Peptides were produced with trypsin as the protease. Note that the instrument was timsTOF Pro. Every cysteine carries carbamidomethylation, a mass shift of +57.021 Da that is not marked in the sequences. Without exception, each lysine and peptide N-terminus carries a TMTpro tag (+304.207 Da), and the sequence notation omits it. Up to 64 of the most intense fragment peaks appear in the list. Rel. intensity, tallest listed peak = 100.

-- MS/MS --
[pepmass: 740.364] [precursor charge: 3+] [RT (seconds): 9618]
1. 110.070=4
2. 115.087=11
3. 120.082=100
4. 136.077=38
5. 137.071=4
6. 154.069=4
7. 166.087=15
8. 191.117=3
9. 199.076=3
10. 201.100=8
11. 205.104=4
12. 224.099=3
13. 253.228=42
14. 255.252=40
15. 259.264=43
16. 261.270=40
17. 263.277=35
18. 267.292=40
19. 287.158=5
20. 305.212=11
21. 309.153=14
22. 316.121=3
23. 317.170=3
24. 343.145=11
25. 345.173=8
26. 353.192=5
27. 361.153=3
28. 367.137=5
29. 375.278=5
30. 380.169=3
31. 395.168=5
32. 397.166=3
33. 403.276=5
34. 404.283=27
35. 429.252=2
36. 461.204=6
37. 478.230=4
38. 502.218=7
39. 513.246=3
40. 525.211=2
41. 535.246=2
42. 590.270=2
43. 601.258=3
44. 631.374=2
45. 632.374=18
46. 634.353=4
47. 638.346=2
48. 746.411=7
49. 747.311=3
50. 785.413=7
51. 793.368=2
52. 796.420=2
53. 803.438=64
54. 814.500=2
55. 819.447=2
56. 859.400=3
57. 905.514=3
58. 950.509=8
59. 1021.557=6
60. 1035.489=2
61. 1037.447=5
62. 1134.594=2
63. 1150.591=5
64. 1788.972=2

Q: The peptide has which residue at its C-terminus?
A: F (phenylalanine).

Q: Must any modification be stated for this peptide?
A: No modifications to list.

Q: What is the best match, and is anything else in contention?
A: VPMNGFAELYGSNGPQSF (confident)

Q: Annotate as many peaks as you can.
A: imm F (120.082), b(5)+ (803.438), imm Y (136.077), b(1)+ (404.283), b(3)+ (632.374), y(1)+ (166.087), internal PMN (343.145), whole tag (305.212), b(6)+ (950.509), b(4)+ (746.411), b(7)+ (1021.557), y(4)-NH3+ (461.204), b(8)+ (1150.591), y(4)+ (478.230), y(5)+ (535.246)